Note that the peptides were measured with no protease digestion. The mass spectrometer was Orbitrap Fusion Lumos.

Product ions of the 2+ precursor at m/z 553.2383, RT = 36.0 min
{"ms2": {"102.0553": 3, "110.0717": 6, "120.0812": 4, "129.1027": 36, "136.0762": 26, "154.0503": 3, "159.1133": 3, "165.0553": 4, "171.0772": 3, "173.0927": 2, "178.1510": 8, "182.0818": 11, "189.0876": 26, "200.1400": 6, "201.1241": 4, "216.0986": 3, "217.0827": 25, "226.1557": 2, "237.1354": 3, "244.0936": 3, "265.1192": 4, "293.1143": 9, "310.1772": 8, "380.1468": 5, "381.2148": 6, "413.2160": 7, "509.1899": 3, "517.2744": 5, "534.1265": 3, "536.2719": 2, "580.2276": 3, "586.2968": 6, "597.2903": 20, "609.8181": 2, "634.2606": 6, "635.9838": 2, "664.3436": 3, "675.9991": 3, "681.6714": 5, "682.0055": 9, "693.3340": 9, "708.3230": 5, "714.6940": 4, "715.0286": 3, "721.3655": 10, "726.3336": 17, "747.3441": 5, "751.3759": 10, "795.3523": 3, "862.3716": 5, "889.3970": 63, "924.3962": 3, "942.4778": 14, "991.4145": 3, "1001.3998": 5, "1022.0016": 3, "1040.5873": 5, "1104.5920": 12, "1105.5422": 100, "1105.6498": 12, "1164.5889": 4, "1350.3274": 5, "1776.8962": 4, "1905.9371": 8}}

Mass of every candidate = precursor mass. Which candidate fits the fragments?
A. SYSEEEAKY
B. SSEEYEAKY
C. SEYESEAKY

Selected: C, SEYESEAKY. The matched b and y ions number 4 for A, 4 for B and 10 for C.

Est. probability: 99%
Peak annotations: {"889.3970": "y_7", "136.0762": "immonium Y", "189.0876": "a_2", "217.0827": "b_2", "597.2903": "y_5", "726.3336": "y_6", "182.0818": "y_1", "310.1772": "y_2", "381.2148": "y_3", "380.1468": "b_3", "708.3230": "y_6-H2O", "924.3962": "b_8", "102.0553": "immonium E", "509.1899": "b_4"}